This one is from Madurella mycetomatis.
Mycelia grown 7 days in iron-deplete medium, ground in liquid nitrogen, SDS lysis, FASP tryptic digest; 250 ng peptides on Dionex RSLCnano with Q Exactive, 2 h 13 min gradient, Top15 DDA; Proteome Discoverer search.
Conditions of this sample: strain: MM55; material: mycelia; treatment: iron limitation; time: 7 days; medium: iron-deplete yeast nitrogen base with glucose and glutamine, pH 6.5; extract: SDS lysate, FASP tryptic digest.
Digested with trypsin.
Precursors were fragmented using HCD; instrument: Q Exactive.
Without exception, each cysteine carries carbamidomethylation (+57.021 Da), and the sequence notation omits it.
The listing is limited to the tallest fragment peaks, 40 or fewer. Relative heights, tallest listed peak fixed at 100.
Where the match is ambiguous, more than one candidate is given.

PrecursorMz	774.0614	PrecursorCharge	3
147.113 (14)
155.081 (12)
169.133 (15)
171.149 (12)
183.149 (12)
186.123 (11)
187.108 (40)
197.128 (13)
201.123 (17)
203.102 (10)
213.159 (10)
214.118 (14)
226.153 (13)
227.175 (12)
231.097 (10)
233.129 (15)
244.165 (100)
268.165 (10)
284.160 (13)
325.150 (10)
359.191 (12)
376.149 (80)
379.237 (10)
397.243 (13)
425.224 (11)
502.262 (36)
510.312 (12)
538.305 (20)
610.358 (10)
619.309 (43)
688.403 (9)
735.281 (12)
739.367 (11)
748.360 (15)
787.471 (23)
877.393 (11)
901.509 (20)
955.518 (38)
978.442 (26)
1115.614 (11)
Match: KYPVSLVNVDNLTEEPYDPK - firm
Molecular formula: C105H162N24O35
Calculated monoisotopic mass: 2319.1634 Da
Mass error: -0.5 ppm
Bond coverage: 10 of 19
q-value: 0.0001
Protein match: Lon protease homolog, mitochondrial (PIM1, A0A175W1N7)
Location: 332-351
Taxon: Madurella mycetomatis
Stretches of unproven order: K1-L6, V9-D10, N11-L12, P16-Y17
Assigned peaks: y1 (147.113), y2-H2O (226.153), y2 (244.165), int(PVS) (284.160), y3 (359.191), int(PYD) (376.149), int(PVSL) (397.243), int(PVSLVN) (610.358), y5 (619.309), b6 (688.403), b7 (787.471), y7 (877.393), b8 (901.509), y8 (978.442), b10 (1115.614)